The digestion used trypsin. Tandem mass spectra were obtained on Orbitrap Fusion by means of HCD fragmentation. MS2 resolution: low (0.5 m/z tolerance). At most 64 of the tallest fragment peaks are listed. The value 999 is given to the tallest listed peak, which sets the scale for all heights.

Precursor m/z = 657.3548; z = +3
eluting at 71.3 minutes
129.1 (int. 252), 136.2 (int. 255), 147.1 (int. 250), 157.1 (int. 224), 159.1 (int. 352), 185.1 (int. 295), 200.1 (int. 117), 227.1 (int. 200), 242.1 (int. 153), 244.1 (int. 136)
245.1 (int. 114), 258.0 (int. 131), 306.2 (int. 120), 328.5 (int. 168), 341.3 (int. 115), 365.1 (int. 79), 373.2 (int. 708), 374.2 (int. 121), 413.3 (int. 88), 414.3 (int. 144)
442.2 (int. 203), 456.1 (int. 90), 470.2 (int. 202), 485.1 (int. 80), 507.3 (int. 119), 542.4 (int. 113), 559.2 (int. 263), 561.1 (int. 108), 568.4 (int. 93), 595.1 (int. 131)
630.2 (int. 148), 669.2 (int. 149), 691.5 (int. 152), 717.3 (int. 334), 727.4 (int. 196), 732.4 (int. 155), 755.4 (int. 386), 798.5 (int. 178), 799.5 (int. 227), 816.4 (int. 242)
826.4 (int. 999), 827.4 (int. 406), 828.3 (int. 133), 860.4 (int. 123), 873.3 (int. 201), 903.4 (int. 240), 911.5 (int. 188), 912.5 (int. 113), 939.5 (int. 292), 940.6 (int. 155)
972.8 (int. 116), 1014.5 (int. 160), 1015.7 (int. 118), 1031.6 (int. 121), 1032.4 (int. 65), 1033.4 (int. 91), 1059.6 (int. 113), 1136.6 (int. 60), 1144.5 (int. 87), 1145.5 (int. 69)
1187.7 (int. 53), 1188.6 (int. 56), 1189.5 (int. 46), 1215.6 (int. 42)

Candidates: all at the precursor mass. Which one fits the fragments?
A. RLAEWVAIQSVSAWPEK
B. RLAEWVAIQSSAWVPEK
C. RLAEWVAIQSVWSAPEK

Pick A, RLAEWVAIQSVSAWPEK.

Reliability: high, 99%
Peak annotations: a1 or y1-H2O (129.1), y1 (147.1), W immonium (159.1), a2 (242.1), b3 (341.3), y3 (373.2), y3+i (374.2), a4 (442.2), b4 or b8²⁺ (470.2), y4 (559.2), y5 (630.2), y6 (717.3), b6 (755.4), a7 or y7-H2O (798.5), b14²⁺ (799.5), y7 (816.4), b7 (826.4), b7+i (827.4), y8 (903.4), b8 (939.5), b8+i (940.6), y9 (1031.6), y9+i (1032.4), b10-H2O (1136.6), y10 (1144.5), y10+i (1145.5), y11 (1215.6)